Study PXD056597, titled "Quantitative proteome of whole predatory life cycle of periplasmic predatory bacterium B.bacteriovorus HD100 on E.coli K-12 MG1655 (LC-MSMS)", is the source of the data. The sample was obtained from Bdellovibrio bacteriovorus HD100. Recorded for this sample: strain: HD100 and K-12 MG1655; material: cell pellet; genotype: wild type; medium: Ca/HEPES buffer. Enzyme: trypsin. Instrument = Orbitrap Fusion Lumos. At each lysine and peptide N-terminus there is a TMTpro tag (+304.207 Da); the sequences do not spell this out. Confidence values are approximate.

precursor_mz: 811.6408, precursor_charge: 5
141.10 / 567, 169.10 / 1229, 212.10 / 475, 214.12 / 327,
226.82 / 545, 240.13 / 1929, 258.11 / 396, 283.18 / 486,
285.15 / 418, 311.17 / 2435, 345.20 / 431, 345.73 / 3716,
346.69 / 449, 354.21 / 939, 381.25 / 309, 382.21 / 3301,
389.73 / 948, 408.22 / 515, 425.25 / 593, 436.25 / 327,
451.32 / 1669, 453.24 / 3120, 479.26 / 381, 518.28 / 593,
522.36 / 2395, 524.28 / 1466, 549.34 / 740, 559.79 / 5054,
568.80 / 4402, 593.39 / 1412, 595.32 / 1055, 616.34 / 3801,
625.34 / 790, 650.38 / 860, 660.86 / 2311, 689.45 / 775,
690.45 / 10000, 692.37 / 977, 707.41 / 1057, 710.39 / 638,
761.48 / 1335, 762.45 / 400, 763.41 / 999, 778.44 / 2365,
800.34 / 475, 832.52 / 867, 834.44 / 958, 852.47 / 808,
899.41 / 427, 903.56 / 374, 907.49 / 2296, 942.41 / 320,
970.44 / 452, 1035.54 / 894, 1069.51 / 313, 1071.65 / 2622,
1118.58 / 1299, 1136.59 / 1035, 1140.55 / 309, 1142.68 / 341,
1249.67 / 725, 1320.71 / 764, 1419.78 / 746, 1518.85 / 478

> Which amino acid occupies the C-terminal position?
K = lysine.

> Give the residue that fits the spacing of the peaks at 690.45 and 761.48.
That is a gap of 71.03, so it matches alanine (A) (residue mass 71.04).

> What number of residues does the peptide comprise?
The peptide has 37 residues.

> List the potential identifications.
MITGAEQTIAVVNAQEEEVAAAPAAAAAPAAAAPAAK - 0.99

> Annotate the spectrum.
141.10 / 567 [internal AP-28], 169.10 / 1229 [internal AP], 212.10 / 475 [?], 214.12 / 327 [internal VN],
226.82 / 545 [?], 240.13 / 1929 [internal AAP], 258.11 / 396 [internal EQ], 283.18 / 486 [?],
285.15 / 418 [internal VNA], 311.17 / 2435 [internal AAAP], 345.20 / 431 [?], 345.73 / 3716 [y4^2],
346.69 / 449 [?], 354.21 / 939 [?], 381.25 / 309 [y5^2], 382.21 / 3301 [internal PAAAA],
389.73 / 948 [?], 408.22 / 515 [?], 425.25 / 593 [?], 436.25 / 327 [b1],
451.32 / 1669 [y1], 453.24 / 3120 [internal PAAAAA], 479.26 / 381 [internal PAAAAP], 518.28 / 593 [?],
522.36 / 2395 [y2], 524.28 / 1466 [?], 549.34 / 740 [b2], 559.79 / 5054 [?],
568.80 / 4402 [?], 593.39 / 1412 [y3], 595.32 / 1055 [?], 616.34 / 3801 [?],
625.34 / 790 [?], 650.38 / 860 [b3], 660.86 / 2311 [?], 689.45 / 775 [?],
690.45 / 10000 [y4], 692.37 / 977 [?], 707.41 / 1057 [b4], 710.39 / 638 [?],
761.48 / 1335 [y5], 762.45 / 400 [y15^2], 763.41 / 999 [?], 778.44 / 2365 [b5],
800.34 / 475 [?], 832.52 / 867 [y6], 834.44 / 958 [?], 852.47 / 808 [?],
899.41 / 427 [?], 903.56 / 374 [y7], 907.49 / 2296 [b6], 942.41 / 320 [?],
970.44 / 452 [?], 1035.54 / 894 [b7], 1069.51 / 313 [?], 1071.65 / 2622 [y9],
1118.58 / 1299 [b8-18], 1136.59 / 1035 [b8], 1140.55 / 309 [?], 1142.68 / 341 [y10],
1249.67 / 725 [b9], 1320.71 / 764 [b10], 1419.78 / 746 [b11], 1518.85 / 478 [b12]

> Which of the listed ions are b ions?
b1, b2, b3, b4, b5, b6, b7, b8, b9, b10, b11 and b12.

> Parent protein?
Large ribosomal subunit protein bL25 (rplY, Q6MJR4), residues 170 to 206.

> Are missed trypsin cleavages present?
Missed cleavages: none.